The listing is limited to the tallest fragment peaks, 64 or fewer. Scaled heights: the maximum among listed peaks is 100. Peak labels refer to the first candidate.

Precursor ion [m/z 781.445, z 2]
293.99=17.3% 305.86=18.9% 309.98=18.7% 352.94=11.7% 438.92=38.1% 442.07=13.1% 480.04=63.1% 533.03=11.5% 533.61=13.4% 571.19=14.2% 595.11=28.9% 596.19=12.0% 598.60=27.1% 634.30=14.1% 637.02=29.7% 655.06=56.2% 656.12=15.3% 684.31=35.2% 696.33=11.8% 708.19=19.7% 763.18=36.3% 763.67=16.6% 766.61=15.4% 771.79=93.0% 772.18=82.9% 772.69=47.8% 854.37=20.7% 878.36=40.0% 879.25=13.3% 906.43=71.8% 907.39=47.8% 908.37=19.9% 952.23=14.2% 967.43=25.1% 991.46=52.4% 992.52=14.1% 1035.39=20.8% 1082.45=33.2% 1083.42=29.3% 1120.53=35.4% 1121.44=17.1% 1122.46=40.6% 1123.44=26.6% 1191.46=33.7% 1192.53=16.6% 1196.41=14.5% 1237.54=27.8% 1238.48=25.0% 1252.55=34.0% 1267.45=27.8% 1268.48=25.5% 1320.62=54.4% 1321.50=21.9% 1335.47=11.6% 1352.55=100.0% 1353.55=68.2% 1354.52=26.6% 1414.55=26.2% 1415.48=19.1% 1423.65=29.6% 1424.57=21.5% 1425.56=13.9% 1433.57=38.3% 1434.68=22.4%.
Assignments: [(772.18, "prec-18^2"), (480.04, "y4"), (1320.62, "y12"), (991.46, "y9"), (878.36, "y8"), (1433.57, "y13"), (1120.53, "y10"), (684.31, "b6"), (1252.55, "b12"), (1191.46, "y11"), (1082.45, "b10"), (595.11, "y5"), (967.43, "b9"), (1434.68, "y13 M+1"), (1321.50, "y12 M+1"), (854.37, "b8"), (708.19, "y6"), (309.98, "y2"), (1192.53, "y11 M+1"), (571.19, "b5"), (992.52, "y9 M+1"), (879.25, "y8 M+1"), (442.07, "b4"), (596.19, "y5 M+1"), (352.94, "b3-18")]
Top hit: KLEAELVAIDGIYK
Match probability: 99%
Other candidates: nothing close
PTMs: none
Chemical formula: C72H120N16O22
Calculated mass: 1560.8763 Da
Matched intensity: 39%
Bond coverage: 10 of 13
Observed mass: 1560.875 Da

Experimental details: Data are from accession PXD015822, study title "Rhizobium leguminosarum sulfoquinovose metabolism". Species of origin: Rhizobium cf. leguminosarum. The digest was prepared with trypsin. Tandem mass spectra were obtained on LTQ Orbitrap Elite by means of CID fragmentation. The fragment scans are low resolution (about ±0.5 m/z).